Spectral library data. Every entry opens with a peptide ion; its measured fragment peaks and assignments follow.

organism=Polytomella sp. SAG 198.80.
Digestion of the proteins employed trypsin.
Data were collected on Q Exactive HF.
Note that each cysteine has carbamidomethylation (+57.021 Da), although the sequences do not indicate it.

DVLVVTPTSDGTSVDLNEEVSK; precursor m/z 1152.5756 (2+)
187.107; 0.01 (a2)
213.159; 0.01 (int. VL)
215.102; 0.07 (b2)
234.145; 0.01 (y2)
283.164; 0.01
314.169; 0.01
316.148; 0.01 (int. EVS)
328.186; 0.24 (b3)
333.213; 0.01 (y3)
399.257; 0.02 (a4)
401.165; 0.01 (int. PTSD)
415.215; 0.01 (int. SVDL)
427.255; 0.17 (b4)
462.256; 0.02 (y4)
526.318; 0.05 (b5)
528.298; 0.05
559.232; 0.01 (int. PTSDGT)
587.438; 0.01
591.294; 0.02 (y5)
627.375; 0.01 (b6)
700.319; 0.01
705.339; 0.05 (y6)
727.333; 0.02
818.425; 0.08 (y7)
830.385; 0.02 (y16-H2O++)
839.386; 0.04 (y16++)
860.360; 0.04
890.401; 0.04
933.452; 0.16 (y8)
1032.522; 0.07 (y9)
1119.536; 0.14 (y10)
1277.614; 0.26 (y12)
1392.639; 0.14 (y13)
1479.660; 0.12 (y14)
1659.750; 0.18 (y16-H2O)
1677.766; 1.00 (y16)
1778.793; 0.26
Assignment confidence: confident, 99%

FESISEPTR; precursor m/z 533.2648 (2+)
110.072; 0.07
120.081; 0.11 (imm F)
129.103; 0.17
130.086; 0.05
136.076; 0.08
143.118; 0.20
147.113; 0.11
171.113; 0.07
175.119; 0.10 (y1)
183.113; 0.04
199.181; 0.09
201.124; 0.08
210.025; 0.03
215.141; 0.04
218.154; 0.03
226.119; 0.11
240.135; 0.04
249.124; 0.09 (a2)
277.121; 0.05 (b2)
301.115; 0.07
310.179; 0.05
325.190; 0.04
356.195; 0.06 (y3-NH3)
367.198; 0.25
373.223; 0.06 (y3)
376.183; 0.06
421.220; 0.04
435.743; 0.05
438.266; 0.03
459.142; 0.07
464.216; 0.05
475.258; 0.03
482.225; 0.29
502.264; 0.07 (y4)
515.283; 0.08
518.276; 0.06
571.285; 0.04 (y5-H2O)
574.170; 0.04
589.295; 0.29 (y5)
595.309; 0.29
598.327; 0.04
608.356; 0.05
619.309; 0.06
621.383; 0.04
648.318; 0.06
656.362; 0.05
666.349; 0.35
676.325; 0.23
687.370; 0.05
694.358; 0.05
702.375; 0.13 (y6)
703.215; 0.06
720.394; 0.08
723.364; 0.09
781.384; 0.36
789.409; 0.82 (y7)
827.401; 0.15
839.392; 0.22
870.475; 1.00
878.390; 0.30
895.414; 0.86
918.448; 0.10 (y8)
970.539; 0.13
1035.538; 0.23
Assignment confidence: confident, 99%

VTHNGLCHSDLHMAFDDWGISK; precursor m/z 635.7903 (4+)
110.071; 0.23 (imm H)
120.081; 0.08 (imm F)
129.102; 0.10 (y1-H2O)
136.075; 0.06
147.112; 0.07 (y1)
159.091; 0.07 (imm W)
201.123; 0.06 (b2)
234.144; 0.22 (y2)
239.114; 0.08 (int. TH)
338.181; 0.07 (b3)
350.135; 0.05
404.249; 0.23 (y4)
440.211; 0.05
448.546; 0.06
453.212; 0.05
457.876; 0.12 (b12+++)
461.184; 0.28
474.157; 0.15 (int. DDWG)
503.729; 0.11 (b9++)
509.255; 0.06
511.708; 0.16
517.724; 0.22
519.217; 0.05
532.245; 0.06
554.249; 0.07
561.241; 0.59 (b10++)
568.250; 0.14
572.255; 0.30
576.332; 0.12
582.243; 0.14
584.246; 0.11
586.256; 0.36
588.351; 0.12
590.330; 0.46 (y5)
600.263; 0.05
603.784; 0.20
617.778; 0.34 (b11++)
622.779; 0.17
627.773; 0.10
643.313; 0.06
651.772; 0.07
653.804; 0.15
657.356; 0.57
664.301; 0.07
670.265; 0.07
672.315; 0.46
683.289; 0.06
686.311; 0.50 (b12++)
692.269; 0.12
705.351; 0.32 (y6)
719.321; 0.24
730.336; 0.11
752.329; 0.10
756.412; 0.16
782.360; 0.15 (b7)
805.944; 0.47
820.381; 0.55 (y7)
829.438; 0.12
921.367; 0.20
967.448; 1.00 (y8)
1034.446; 0.48
1038.482; 0.95 (y9)
1169.525; 0.74 (y10)
1234.565; 0.55 (b11)
Assignment confidence: confident, 99%